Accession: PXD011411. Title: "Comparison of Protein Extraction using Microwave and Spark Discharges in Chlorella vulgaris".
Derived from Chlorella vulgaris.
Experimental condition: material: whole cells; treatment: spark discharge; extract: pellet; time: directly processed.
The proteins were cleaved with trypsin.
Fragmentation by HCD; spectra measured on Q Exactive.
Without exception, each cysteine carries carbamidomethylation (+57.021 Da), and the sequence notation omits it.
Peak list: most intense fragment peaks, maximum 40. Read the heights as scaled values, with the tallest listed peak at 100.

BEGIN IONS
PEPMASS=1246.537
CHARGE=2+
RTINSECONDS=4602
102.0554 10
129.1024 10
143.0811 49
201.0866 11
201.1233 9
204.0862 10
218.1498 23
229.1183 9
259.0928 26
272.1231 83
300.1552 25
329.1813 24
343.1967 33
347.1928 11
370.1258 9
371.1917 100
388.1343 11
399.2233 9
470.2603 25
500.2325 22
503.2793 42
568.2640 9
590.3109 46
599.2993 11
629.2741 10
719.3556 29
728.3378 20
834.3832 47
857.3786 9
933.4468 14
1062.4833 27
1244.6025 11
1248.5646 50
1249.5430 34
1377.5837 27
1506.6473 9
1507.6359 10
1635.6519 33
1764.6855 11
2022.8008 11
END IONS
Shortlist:
1. AAEVVEEEEEEGEEVDESGVEAK	99%
PTMs: none
Chemical formula: C101H158N24O49
Calculated mass: 2491.0609 Da
From protein: NAC-A/B domain-containing protein (D9Q98_000737, A0A9D4TYU6)
Protein positions: 138-160
Species: Chlorella vulgaris
Measured neutral mass: 2491.059 Da
Fragment matches: 218.1498 [y2], 347.1928 [y3], 503.2793 [y5], 590.3109 [y6], 719.3556 [y7], 834.3832 [y8], 933.4468 [y9], 1062.4833 [y10], 1248.5646 [y12], 1377.5837 [y13], 1506.6473 [y14], 2022.8008 [y18], 143.0811 [b2], 272.1231 [b3], 371.1917 [b4], 470.2603 [b5], 599.2993 [b6], 728.3378 [b7], 857.3786 [b8], 129.1024 [y1-H2O], 201.1233 [y2-NH3], 329.1813 [y3-H2O], 343.1967 [a4], 201.0866 [internal-AE], 229.1183 [internal-EV], 259.0928 [internal-EE], 300.1552 [internal-AEV], 370.1258 [internal-EEE-H2O], 388.1343 [internal-EEE], 399.2233 [internal-AEVV], 102.0554 [immonium E]